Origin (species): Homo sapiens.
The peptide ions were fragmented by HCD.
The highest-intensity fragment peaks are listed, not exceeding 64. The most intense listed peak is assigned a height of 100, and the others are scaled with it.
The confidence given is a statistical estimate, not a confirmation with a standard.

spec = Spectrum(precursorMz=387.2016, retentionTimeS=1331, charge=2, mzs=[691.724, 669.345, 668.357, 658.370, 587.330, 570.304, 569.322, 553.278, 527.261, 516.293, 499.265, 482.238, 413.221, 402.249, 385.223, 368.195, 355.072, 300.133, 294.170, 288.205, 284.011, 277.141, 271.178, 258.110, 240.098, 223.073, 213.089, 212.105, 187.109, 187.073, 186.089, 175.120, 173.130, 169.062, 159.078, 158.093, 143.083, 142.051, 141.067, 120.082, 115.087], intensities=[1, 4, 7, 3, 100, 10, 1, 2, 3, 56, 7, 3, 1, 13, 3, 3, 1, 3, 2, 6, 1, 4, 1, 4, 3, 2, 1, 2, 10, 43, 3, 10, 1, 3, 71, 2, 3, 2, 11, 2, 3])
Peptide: DAANNLR
Confidence in the match: very strong
Modifications: none
Monoisotopic mass: 772.3828 Da
Backbone bonds with an ion: 6 of 6
Organism: Homo sapiens
Peak annotations:
* 115.087 = int(AA-CO)
* 143.083 = int(AA)
* 158.093 = y1-NH3
* 159.078 = a2
* 169.062 = b2-H2O
* 175.120 = y1
* 186.089 = int(AN)
* 187.073 = b2
* 240.098 = b3-H2O
* 258.110 = b3
* 271.178 = y2-NH3
* 288.205 = y2
* 294.170 = y5^2
* 300.133 = int(ANN)
* 385.223 = y3-NH3
* 402.249 = y3
* 499.265 = y4-NH3
* 516.293 = y4
* 570.304 = y5-NH3
* 587.330 = y5
* 658.370 = y6